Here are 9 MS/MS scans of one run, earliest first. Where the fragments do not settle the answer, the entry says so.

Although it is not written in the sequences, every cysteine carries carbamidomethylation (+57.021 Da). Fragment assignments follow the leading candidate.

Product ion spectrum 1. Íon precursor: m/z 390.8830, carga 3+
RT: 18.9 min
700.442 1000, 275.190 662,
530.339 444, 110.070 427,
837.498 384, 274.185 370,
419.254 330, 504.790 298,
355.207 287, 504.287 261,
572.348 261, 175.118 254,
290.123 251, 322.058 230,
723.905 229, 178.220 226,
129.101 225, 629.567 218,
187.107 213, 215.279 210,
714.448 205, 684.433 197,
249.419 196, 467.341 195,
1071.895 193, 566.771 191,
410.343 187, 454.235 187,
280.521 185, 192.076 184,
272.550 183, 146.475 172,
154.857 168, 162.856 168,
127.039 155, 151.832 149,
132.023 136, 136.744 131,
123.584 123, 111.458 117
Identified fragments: 700.44 y6, 530.34 y4, 110.07 immonium H, 837.50 y7, 419.25 y7^2+, 129.10 y1-18, 187.11 b2
Putative IDs:
* VSM[Oxidation]HGILNRK	favoured
Measured neutral mass: 1169.627 Da

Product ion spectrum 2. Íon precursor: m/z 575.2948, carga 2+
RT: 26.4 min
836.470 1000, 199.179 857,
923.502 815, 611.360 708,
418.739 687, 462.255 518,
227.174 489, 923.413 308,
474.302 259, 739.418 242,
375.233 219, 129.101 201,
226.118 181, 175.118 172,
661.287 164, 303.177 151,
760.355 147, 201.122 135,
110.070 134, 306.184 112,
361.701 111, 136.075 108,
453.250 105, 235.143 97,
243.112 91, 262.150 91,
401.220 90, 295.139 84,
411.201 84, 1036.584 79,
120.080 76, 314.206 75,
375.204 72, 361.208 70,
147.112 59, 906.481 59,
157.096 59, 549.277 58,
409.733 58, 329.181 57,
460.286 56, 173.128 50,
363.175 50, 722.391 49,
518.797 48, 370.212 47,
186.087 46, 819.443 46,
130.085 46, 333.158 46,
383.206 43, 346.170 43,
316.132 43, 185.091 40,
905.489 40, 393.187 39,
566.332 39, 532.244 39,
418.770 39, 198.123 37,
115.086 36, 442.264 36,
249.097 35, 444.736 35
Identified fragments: 199.18 a2, 227.17 b2, 923.41 y7, 175.12 y1, 661.29 y5, 303.18 y2, 760.36 y6, 136.08 immonium Y, 532.24 y4
Putative IDs:
* LIYVENDQR	probable
PTMs: none | Chemical formula: C50H80N14O17 | Precursor error: -6.6 ppm | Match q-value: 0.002 | Measured neutral mass: 1148.575 Da | Order not fixed by the main ion series: N6-D7
Probable co-eluting peptide: LLSPQHVLSR (2+, m/z 575.34): 262.15 y2, 314.21 b3, 375.23 y3, 474.30 y4, 611.36 y5, 739.42 y6, 836.47 y7, 923.50 y8, 1036.58 y9

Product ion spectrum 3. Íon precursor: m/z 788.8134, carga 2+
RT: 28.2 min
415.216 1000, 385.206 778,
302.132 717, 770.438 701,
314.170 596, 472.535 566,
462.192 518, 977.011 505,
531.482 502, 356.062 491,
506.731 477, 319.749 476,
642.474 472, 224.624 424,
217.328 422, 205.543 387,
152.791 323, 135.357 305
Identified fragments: no assignments
Putative IDs: unidentified
Measured neutral mass: 1575.612 Da

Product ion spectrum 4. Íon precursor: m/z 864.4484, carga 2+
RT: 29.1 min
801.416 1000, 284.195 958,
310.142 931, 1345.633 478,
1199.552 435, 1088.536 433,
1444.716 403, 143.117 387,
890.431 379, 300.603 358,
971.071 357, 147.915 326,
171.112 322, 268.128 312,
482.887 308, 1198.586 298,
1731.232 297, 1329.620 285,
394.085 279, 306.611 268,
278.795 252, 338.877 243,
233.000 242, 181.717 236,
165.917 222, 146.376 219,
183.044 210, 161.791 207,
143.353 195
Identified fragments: no assignments
Putative IDs: not identified
Measured neutral mass: 1726.882 Da

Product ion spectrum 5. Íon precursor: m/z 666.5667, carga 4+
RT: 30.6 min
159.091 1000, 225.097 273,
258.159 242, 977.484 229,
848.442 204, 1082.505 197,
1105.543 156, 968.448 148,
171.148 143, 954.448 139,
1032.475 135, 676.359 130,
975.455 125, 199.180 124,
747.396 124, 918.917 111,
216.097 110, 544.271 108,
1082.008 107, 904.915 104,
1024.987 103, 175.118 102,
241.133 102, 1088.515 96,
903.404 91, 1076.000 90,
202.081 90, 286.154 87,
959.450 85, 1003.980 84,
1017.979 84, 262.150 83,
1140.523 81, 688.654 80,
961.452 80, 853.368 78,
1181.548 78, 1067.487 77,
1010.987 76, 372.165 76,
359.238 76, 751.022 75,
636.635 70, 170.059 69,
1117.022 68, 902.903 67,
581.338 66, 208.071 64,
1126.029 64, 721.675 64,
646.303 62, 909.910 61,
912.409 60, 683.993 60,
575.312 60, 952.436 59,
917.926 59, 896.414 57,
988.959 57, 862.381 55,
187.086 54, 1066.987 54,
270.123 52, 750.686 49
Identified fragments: no assignments
Putative IDs: not identified
Measured neutral mass: 2662.238 Da

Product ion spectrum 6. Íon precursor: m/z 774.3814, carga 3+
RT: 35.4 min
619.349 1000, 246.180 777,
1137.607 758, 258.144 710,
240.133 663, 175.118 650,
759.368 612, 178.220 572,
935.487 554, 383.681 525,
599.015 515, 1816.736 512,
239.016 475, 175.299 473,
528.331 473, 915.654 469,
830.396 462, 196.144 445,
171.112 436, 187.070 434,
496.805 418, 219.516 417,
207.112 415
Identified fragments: no assignments
Putative IDs: none found
Measured neutral mass: 2320.122 Da

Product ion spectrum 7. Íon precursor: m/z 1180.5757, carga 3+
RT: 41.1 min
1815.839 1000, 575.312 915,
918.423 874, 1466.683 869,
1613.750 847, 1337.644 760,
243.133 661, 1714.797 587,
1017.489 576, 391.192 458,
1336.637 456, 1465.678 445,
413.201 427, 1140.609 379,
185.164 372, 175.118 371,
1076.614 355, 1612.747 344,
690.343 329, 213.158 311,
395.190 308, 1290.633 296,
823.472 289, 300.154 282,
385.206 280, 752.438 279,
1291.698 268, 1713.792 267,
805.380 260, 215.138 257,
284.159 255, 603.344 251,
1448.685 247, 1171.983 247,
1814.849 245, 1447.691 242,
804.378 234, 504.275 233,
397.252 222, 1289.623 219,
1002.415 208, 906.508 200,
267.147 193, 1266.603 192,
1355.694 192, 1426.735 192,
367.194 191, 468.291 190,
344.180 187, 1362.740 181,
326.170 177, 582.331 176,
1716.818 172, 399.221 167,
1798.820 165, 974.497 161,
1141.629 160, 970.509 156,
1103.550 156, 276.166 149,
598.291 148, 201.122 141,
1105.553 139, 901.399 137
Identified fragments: 1140.61 y11, 185.16 a2, 1076.61 y11-64, 213.16 b2, 823.47 y8, 752.44 y7, 1291.70 y13-64, 397.25 y3, 906.51 y9-64, 1355.69 y13, 1426.74 y14, 468.29 y4, 1362.74 y14-64, 582.33 y5, 399.22 b4, 970.51 y9
Putative IDs:
* LVEGLYFAGQINGTTGYEEAASQGLM[Oxidation]AGINAHLK	probable
PTMs: oxidation on M26 | Chemical formula: C156H243N41O51S | Precursor error: -9.9 ppm | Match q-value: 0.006 | Measured neutral mass: 3538.705 Da | Order not fixed by the main ion series: L1-V2, E3-G4, L5-A20, S22-Q23, G24-L25, G28-I29, H32-K34

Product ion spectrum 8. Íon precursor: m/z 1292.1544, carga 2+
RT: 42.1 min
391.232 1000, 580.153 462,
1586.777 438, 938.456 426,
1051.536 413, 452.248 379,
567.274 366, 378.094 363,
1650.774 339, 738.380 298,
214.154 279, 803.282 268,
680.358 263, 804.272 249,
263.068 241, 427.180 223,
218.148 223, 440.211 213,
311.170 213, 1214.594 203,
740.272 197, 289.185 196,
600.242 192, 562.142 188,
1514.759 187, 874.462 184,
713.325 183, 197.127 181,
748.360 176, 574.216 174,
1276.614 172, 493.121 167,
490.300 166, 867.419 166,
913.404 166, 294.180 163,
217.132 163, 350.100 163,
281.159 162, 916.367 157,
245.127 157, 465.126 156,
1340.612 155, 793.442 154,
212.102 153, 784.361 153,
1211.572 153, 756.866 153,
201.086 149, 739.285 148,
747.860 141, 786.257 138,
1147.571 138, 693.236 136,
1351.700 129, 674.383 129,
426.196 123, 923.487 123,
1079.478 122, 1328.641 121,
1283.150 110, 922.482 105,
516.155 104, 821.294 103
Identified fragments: no assignments
Putative IDs: none found
Measured neutral mass: 2582.294 Da

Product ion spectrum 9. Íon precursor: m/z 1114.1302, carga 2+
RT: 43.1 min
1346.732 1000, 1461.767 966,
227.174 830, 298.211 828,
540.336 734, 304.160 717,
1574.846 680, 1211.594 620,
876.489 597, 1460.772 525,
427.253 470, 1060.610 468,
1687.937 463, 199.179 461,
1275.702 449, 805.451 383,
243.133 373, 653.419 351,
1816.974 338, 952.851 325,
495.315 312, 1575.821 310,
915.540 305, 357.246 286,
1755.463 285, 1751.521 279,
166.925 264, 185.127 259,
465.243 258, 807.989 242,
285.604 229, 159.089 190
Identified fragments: no assignments
Putative IDs: unassigned
Measured neutral mass: 2226.246 Da

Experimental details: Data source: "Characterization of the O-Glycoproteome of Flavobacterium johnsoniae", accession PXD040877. Sample origin: Flavobacterium johnsoniae UW101. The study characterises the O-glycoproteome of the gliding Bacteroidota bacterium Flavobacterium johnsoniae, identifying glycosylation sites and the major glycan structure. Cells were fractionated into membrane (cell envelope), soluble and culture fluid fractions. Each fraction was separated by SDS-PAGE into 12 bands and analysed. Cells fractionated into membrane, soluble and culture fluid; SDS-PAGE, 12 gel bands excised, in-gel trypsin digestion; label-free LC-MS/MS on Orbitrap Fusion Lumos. Conditions of this sample: strain: UW101; material: soluble fraction; extract: SDS-PAGE gel bands, trypsin digest. The proteins underwent trypsin digestion. Note that the instrument was Orbitrap Fusion Lumos.